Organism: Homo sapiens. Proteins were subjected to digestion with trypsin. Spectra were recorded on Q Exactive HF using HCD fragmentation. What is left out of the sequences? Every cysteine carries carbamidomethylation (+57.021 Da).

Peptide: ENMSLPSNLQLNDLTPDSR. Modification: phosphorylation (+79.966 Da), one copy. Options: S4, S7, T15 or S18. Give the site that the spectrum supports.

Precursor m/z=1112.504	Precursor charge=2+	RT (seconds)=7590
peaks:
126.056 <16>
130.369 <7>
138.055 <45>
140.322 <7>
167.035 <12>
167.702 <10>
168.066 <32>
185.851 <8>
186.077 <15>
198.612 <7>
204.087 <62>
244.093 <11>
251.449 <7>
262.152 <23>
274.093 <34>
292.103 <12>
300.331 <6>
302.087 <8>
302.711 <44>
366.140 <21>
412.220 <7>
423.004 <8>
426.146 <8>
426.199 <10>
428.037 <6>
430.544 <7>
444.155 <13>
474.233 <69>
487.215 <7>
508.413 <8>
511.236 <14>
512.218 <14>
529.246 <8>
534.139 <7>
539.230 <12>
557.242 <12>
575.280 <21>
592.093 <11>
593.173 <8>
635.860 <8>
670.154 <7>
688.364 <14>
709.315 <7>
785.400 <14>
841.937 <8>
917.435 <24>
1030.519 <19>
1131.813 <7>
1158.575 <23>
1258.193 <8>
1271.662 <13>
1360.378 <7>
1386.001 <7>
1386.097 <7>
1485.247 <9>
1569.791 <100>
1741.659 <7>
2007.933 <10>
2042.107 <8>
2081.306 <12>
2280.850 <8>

The modification is assigned to S4: ENMS(+79.97)LPSNLQLNDLTPDSR. Supporting ion data: y14^2 at 785.400, y15^2 at 841.937 and y14 at 1569.791. Fit: S4, not S7. Supporting ion data: y8 at 917.435, y10 at 1158.575 and y14 at 1569.791. Fit: S4, not T15. Judged by y4 at 474.233, y8 at 917.435 and y14 at 1569.791, the fit is to S4 and not to S18.

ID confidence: very strong
Ion assignments: 262.15 [y2], 474.23 [y4], 575.28 [y5], 688.36 [y6], 917.44 [y8], 1030.52 [y9], 1158.58 [y10], 1271.66 [y11], 1569.79 [y14], 785.40 [y14^2], 841.94 [y15^2], 244.09 [b2], 444.16 [b4-H3PO4], 557.24 [b5-H3PO4], 412.22 [internal LPSN]